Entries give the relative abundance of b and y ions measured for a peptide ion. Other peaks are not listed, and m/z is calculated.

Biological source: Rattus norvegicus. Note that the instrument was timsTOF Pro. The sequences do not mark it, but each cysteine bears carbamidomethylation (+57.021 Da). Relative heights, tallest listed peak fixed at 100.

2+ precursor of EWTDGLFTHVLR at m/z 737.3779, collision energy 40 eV
288.203;13.4 "y2"
316.129;22.0 "b2"
387.271;40.2 "y3"
524.330;47.3 "y4"
532.204;10.9 "b4"
589.225;10.9 "b5"
625.378;100.0 "y5"
702.309;14.4 "b6"
772.446;64.0 "y6"
849.378;23.4 "b7"
885.531;19.5 "y7"
942.552;49.0 "y8"
950.425;8.6 "b8"
1057.579;60.3 "y9"
1087.484;8.2 "b9"
1158.627;63.4 "y10"
1186.553;6.3 "b10"
1299.637;6.1 "b11"
1344.706;4.4 "y11"

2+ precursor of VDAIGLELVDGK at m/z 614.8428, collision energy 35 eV
215.103;26.1 "b2"
286.140;65.9 "b3"
399.224;40.7 "b4"
418.230;38.9 "y4"
531.314;26.1 "y5"
660.356;19.0 "y6"
698.372;19.9 "b7"
773.440;34.5 "y7"
830.462;100.0 "y8"
943.546;30.1 "y9"
1014.583;8.9 "y10"
1129.610;20.8 "y11"

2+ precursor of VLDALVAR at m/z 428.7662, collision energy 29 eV
246.156;41.2 "y2"
328.187;44.2 "b3"
345.224;36.4 "y3"
399.224;49.1 "b4"
458.309;76.4 "y4"
512.308;48.5 "b5"
529.346;76.4 "y5"
644.373;100.0 "y6"
757.457;66.1 "y7"

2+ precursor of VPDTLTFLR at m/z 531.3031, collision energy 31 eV
435.271;26.0 "y3"
526.287;55.2 "b5"
536.319;28.1 "y4"
649.403;88.5 "y5"
750.451;10.4 "y6"
865.478;100.0 "y7"
962.531;68.8 "y8"

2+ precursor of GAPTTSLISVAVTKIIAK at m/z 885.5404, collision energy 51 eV
331.234;100.0 "y3"
572.413;71.6 "y5"
673.461;80.0 "y6"
772.529;77.9 "y7"
843.566;75.8 "y8"
1142.751;47.4 "y11"
1342.867;50.5 "y13"

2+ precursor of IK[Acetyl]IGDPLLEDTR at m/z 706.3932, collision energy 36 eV
276.167;36.5 "y2"
284.197;97.6 "b2"
391.194;45.8 "y3"
397.281;62.1 "b3"
454.302;35.5 "b4"
520.236;40.9 "y4"
569.329;52.7 "b5"
633.320;32.5 "y5"
746.404;23.6 "y6"
779.466;36.0 "b7"
843.457;100.0 "y7"
958.484;10.3 "y8"
1015.505;47.3 "y9"
1021.593;10.3 "b9"
1128.589;39.9 "y10"
1136.620;38.4 "b10"

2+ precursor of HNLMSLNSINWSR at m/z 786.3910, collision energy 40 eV
262.151;40.6 "y2"
365.193;44.0 "b3"
448.230;21.3 "y3"
496.234;40.6 "b4"
562.273;100.0 "y4"
583.266;59.4 "b5"
675.357;18.8 "y5"
696.350;33.3 "b6"
762.389;34.3 "y6"
810.393;5.3 "b7"
876.432;40.1 "y7"
897.425;30.9 "b8"
989.516;11.6 "y8"
1076.548;33.3 "y9"
1124.552;8.7 "b10"
1207.589;46.9 "y10"
1320.673;11.6 "y11"
1434.716;12.6 "y12"

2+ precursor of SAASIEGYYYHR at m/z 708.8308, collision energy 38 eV
638.305;100.0 "y4"
801.368;49.1 "y5"
858.389;84.2 "y6"
987.432;77.2 "y7"
1187.548;35.1 "y9"

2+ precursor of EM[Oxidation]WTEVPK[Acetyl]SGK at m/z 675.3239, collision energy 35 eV
461.272;24.1 "y4"
463.165;82.8 "b3"
558.325;52.9 "y5"
657.393;100.0 "y6"
693.255;16.1 "b5"
786.436;48.3 "y7"
792.323;54.0 "b6"
887.483;91.9 "y8"
1073.563;33.3 "y9"

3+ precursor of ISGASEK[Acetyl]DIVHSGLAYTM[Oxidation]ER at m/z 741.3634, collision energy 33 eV
329.182;16.9 "b4"
416.214;37.8 "b5"
450.218;27.6 "y7(2+)"
545.257;20.5 "b6"
552.245;14.2 "y4"
590.304;36.6 "b11(2+)"
590.774;37.8 "y10(2+)"
633.820;3.5 "b12(2+)"
640.309;42.1 "y11(2+)"
662.331;35.8 "b13(2+)"
696.851;23.2 "y12(2+)"
715.308;33.1 "y5"
715.362;16.1 "b7"
718.873;36.2 "b14(2+)"
754.364;22.4 "y13(2+)"
754.391;24.0 "b15(2+)"
786.345;29.5 "y6"
830.389;24.4 "b8"
839.417;25.2 "y14(2+)"
899.429;31.5 "y7"
903.938;18.9 "y15(2+)"
943.473;13.8 "b9"
947.454;24.0 "y16(2+)"
956.451;39.4 "y8"
982.973;28.3 "y17(2+)"
1011.483;31.1 "y18(2+)"
1042.542;20.5 "b10"
1043.483;18.5 "y9"
1055.000;100.0 "y19(2+)"
1179.600;9.8 "b11"
1180.542;16.5 "y10"

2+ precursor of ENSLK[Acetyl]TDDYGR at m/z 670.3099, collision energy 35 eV
232.140;14.6 "y2"
244.093;18.4 "b2"
331.125;13.7 "b3"
395.204;19.4 "y3"
444.209;15.8 "b4"
510.231;17.8 "y4"
614.314;20.4 "b5"
625.258;20.2 "y5"
715.362;18.6 "b6"
726.305;100.0 "y6"
896.411;58.8 "y7"
945.416;2.0 "b8"
1009.495;10.1 "y8"
1096.527;12.5 "y9"